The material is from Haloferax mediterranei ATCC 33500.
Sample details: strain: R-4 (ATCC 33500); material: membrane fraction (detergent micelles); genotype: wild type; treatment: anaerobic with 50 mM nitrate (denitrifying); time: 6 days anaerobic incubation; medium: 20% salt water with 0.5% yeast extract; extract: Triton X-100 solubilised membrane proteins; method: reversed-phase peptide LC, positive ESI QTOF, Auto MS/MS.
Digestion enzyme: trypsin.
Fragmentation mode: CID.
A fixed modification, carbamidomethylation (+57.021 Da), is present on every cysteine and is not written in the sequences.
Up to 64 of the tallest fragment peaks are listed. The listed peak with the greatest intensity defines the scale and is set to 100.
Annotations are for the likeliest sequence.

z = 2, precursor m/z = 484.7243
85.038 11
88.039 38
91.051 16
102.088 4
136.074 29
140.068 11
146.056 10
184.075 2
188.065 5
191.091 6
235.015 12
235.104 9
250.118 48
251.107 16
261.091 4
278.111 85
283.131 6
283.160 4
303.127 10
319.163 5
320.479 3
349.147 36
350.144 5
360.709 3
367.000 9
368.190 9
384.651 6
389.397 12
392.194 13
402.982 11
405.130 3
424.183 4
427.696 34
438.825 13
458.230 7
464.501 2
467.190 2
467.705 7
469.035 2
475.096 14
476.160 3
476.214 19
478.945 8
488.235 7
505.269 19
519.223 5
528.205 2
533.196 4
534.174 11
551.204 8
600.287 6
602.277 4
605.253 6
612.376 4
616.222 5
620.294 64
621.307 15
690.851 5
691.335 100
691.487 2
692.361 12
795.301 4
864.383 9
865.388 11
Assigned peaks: Imm-D at 88.04, Imm-Y at 136.07, internal YA at 235.10, a2+ at 250.12, b2+ at 278.11, b3+ at 349.15, y8++ at 427.70, y5+ at 505.27, b5-H2O+ at 533.20, b5-NH3+ at 534.17, b5+ at 551.20, y6-H2O+ at 602.28, y6+ at 620.29, y7+ at 691.34
Leading candidate: NYADSVSGR
Match confidence: firm
Also possible: -
Mods: none; Theoretical neutral mass: 967.4359 Da; Precursor mass error: -1.9 ppm; Bonds covered: 5 of 8; Observed mass: 967.434 Da